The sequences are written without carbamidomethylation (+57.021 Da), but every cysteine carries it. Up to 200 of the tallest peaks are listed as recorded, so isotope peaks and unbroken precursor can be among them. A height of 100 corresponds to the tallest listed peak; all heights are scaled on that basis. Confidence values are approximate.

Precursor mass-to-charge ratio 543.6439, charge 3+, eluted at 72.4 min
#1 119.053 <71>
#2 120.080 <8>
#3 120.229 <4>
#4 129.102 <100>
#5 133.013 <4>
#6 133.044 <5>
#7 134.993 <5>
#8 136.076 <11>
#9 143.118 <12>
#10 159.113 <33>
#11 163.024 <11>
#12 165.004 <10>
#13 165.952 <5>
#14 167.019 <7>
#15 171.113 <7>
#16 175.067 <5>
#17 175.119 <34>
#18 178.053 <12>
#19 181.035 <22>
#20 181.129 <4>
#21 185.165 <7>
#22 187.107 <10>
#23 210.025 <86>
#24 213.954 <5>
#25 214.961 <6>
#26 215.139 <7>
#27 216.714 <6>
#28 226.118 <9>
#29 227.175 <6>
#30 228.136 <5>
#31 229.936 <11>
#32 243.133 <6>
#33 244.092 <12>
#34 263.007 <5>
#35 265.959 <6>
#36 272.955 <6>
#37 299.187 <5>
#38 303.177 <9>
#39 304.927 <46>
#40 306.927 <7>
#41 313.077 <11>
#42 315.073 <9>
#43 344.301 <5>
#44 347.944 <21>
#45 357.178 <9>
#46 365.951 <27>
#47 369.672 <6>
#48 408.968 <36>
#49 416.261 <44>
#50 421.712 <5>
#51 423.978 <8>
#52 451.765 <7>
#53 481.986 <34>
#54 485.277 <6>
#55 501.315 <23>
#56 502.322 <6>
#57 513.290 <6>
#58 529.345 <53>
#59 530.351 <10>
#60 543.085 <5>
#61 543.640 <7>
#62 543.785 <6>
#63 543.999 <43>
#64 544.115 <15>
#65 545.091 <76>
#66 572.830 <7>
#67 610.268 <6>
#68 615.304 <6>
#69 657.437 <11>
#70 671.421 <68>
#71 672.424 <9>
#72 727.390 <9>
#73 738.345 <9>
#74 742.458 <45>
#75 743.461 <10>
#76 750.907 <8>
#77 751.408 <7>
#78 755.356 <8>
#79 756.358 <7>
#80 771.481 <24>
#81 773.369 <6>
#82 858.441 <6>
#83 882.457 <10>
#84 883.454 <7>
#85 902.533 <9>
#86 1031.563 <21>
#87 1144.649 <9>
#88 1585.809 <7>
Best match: KNEILEMNKLIQR (near certain)
Mods: none
Chemical formula: C70H125N21O21S
Precursor error: +1.2 ppm
Share of listed intensity explained: 21%
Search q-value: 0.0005
Protein: Keratin, type II cuticular Hb2 (KRT82, Q9NSB4)
Position in protein: 333-345
Observed mass: 1627.910 Da
Annotation: 175.12 y1+ | 226.12 b2-NH3+ | 303.18 y2+ | 357.18 NEI internal | 416.26 y3+ | 451.77 y7++ | 485.28 b4+ | 529.35 y4+ | 530.35 y4+ isotope | 543.64 prec+++ | 572.83 y9++ | 657.44 y5+ | 727.39 b6+ | 750.91 y12++ | 751.41 y12++ isotope | 771.48 y6+ | 858.44 b7+ | 902.53 y7+ | 1031.56 y8+ | 1144.65 y9+

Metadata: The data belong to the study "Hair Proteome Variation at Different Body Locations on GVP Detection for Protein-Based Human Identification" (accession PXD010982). Organism(s): Homo sapiens. The sample: material: hair. Protease for the digest: trypsin. Tandem mass spectra were obtained on Q Exactive by means of HCD fragmentation.